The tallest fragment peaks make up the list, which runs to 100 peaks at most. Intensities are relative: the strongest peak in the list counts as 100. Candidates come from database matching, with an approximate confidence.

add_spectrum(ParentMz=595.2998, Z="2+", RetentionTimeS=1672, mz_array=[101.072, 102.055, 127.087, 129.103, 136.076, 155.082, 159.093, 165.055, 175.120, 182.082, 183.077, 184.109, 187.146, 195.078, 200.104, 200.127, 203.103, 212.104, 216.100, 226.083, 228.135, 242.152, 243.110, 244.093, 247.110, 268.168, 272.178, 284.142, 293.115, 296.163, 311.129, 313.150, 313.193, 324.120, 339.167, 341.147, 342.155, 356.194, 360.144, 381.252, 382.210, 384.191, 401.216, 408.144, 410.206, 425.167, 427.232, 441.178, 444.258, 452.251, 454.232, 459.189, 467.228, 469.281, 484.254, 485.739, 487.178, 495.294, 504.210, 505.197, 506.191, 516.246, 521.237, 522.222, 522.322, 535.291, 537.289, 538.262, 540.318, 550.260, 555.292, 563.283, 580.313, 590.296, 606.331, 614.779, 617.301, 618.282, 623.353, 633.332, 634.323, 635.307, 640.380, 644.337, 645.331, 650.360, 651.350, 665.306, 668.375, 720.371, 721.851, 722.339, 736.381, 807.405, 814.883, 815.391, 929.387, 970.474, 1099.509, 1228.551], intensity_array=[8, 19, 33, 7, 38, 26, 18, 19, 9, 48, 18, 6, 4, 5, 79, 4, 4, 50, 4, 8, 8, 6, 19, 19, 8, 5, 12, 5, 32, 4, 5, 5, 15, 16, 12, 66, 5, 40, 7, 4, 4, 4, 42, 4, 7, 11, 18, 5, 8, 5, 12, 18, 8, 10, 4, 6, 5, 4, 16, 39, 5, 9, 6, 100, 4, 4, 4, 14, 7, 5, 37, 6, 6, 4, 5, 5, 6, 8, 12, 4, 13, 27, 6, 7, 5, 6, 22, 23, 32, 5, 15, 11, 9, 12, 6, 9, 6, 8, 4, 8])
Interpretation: AQLNQLPNEY
Est. probability: 0.99
Mods: none | Formula: C52H80N14O18 | Calculated monoisotopic mass: 1188.5775 Da | Error: +6.3 ppm | Residues the ladder does not order: A1-Q2, L3-N4
Peak labels:
* 101.072 = imm. Q
* 102.055 = imm. E
* 136.076 = imm. Y
* 182.082 = y1
* 183.077 = b2-NH3
* 184.109 = int. PN-CO
* 200.104 = b2
* 212.104 = int. PN
* 216.100 = int. NE-CO
* 226.083 = int. NE-H2O
* 228.135 = int. LN
* 242.152 = int. QL
* 243.110 = int. NQ
* 244.093 = int. NE
* 293.115 = y2-H2O
* 296.163 = b3-NH3
* 311.129 = y2
* 341.147 = int. PNE
* 356.194 = int. QLN
* 408.144 = y3-NH3
* 410.206 = b4-NH3
* 425.167 = y3
* 427.232 = b4
* 454.232 = int. LPNE
* 469.281 = int. LNQL
* 484.254 = int. QLNQ
* 504.210 = y4-H2O
* 505.197 = y4-NH3
* 522.222 = y4
* 538.262 = b5-NH3
* 555.292 = b5
* 617.301 = y5-H2O
* 618.282 = y5-NH3
* 635.307 = y5
* 640.380 = a6
* 650.360 = b6-H2O
* 651.350 = b6-NH3
* 668.375 = b6

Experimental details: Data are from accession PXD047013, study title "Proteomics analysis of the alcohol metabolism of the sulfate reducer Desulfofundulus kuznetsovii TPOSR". Sample organism: Desulfofundulus sp. TPOSR. The protease used was trypsin. MS instrument: Orbitrap Exploris 480 | fragmentation: HCD.